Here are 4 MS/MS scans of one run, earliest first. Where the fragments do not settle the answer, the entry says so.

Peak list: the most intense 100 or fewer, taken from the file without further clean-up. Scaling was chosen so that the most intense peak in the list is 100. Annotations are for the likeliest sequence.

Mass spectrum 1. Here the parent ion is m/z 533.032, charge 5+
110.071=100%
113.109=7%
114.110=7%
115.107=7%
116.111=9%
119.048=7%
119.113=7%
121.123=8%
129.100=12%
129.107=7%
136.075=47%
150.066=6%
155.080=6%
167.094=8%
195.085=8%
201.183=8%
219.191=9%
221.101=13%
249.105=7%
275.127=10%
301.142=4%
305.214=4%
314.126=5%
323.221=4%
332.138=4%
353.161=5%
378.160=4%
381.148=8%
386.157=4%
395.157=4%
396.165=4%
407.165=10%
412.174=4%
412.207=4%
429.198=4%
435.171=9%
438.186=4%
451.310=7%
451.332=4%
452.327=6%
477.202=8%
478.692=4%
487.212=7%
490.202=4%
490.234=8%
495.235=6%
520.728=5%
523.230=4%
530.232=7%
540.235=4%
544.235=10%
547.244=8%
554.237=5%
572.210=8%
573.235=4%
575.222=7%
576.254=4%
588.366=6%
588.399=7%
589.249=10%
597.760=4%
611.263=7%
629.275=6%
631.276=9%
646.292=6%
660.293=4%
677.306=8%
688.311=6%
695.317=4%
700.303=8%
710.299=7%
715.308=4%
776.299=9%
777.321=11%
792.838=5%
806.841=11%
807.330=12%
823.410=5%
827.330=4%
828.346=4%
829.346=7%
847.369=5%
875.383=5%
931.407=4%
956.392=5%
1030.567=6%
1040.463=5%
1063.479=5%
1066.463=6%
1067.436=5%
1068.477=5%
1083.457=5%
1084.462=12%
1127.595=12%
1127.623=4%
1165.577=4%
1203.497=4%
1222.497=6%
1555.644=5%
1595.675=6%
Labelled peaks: no ion series assigned
Best match: not identified

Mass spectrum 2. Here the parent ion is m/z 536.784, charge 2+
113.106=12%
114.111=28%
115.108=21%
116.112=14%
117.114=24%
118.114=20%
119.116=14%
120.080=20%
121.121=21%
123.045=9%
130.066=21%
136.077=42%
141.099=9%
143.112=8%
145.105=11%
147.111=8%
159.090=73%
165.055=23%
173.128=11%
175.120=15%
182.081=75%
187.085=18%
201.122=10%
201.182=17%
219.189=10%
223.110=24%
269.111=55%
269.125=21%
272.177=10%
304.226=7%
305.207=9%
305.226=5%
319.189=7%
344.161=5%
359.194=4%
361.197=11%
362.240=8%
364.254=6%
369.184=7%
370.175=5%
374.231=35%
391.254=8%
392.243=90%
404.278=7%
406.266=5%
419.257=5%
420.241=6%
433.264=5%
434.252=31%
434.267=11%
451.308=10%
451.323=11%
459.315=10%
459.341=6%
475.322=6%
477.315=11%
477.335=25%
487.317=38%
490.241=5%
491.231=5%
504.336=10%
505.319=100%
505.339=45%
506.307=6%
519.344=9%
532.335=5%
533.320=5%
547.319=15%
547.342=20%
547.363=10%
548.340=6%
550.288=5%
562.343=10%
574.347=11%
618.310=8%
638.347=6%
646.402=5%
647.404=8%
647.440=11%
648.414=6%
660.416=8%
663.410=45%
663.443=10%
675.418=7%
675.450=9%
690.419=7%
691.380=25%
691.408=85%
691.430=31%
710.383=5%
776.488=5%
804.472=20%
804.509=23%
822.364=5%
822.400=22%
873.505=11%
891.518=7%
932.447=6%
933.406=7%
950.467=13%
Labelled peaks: y1+ +Y = 182.081, y2+ +S = 269.111, b1+ +(+304.21)-E = 434.252, b2+ +I = 547.342, b3+ +I = 660.416, b5+ +GS = 804.472, b6+ +S = 891.518, b6-H2O+ = 873.505, a1+ = 406.266, a2+ = 519.344, Y immonium = 136.077, reporter = 113.106, reporter = 114.111, reporter = 115.108, reporter = 116.112, reporter = 117.114, reporter = 118.114, reporter = 119.116, reporter = 121.121, b2+ iso1 = 548.340
Best match: (+304.21)-EIIGSSY, 15% or (+304.21)-ELLGSSY, 15% or (+304.21)-ELIGSSY, 15% or another sequence or form, 55%
The I/L forms fit the peaks equally well.

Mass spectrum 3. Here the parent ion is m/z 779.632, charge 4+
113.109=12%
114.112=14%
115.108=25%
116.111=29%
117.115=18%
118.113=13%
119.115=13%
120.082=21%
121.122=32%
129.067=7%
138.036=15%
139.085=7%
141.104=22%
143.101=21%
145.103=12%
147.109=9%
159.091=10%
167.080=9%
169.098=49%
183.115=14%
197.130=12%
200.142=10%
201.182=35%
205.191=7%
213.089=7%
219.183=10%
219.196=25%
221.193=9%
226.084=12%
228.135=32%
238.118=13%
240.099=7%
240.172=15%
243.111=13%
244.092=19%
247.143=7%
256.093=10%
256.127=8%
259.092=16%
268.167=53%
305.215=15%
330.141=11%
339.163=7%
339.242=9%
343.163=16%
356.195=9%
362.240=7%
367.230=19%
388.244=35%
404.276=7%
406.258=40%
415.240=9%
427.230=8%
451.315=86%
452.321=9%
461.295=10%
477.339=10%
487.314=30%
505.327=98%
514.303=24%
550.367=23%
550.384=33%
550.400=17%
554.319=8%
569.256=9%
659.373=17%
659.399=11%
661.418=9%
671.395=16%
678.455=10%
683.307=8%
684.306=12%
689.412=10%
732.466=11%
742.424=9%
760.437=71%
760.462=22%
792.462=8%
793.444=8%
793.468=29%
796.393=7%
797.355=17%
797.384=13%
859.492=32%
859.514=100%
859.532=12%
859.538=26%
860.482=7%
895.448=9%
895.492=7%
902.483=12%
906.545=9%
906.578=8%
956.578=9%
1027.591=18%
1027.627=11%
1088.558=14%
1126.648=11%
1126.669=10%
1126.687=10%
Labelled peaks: no ion series assigned
Best match: unidentified

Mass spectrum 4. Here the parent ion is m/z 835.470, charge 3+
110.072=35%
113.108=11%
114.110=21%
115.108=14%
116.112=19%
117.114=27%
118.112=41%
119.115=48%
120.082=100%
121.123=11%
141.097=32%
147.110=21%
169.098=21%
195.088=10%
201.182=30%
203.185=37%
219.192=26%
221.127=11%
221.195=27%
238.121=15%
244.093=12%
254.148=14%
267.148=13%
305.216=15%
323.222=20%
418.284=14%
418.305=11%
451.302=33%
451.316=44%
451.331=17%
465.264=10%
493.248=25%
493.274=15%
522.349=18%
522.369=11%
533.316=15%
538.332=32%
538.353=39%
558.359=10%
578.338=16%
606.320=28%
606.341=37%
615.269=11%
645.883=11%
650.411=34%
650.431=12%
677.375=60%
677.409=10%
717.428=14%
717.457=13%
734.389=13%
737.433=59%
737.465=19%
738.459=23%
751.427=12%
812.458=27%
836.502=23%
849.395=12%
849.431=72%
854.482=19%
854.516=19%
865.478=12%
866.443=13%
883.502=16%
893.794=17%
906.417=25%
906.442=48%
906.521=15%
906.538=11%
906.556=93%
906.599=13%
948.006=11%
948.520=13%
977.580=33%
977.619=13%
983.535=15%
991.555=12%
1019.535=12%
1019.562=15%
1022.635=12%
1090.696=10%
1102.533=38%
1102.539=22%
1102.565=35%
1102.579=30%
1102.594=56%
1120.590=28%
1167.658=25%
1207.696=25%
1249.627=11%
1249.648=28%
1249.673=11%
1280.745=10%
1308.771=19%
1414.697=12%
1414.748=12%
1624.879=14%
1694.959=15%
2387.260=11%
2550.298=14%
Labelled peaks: y1+ +K(+304.21) = 451.316, y2+ +A = 522.349, y6+ = 906.556, y7+ +A = 977.580, y9++ +YA = 606.341, b4+ = 1022.635, b12++ = 948.520, b13-NH3++ = 983.535, reporter = 113.108, reporter = 114.110, reporter = 115.108, reporter = 116.112, reporter = 117.114, reporter = 118.112, reporter = 119.115
Best match: (+304.21)-NNK(+304.21)GRDYAAPLSSAK(+304.21), 55% or another sequence or form, 45%

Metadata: The sample was obtained from Arachis hypogaea. Sample details: run type: fraction series; material: shell; extract: high-pH reversed-phase peptide fraction; itraq channels: mixed treatment conditions. Protease for the digest: trypsin. The instrument was TripleTOF 5600.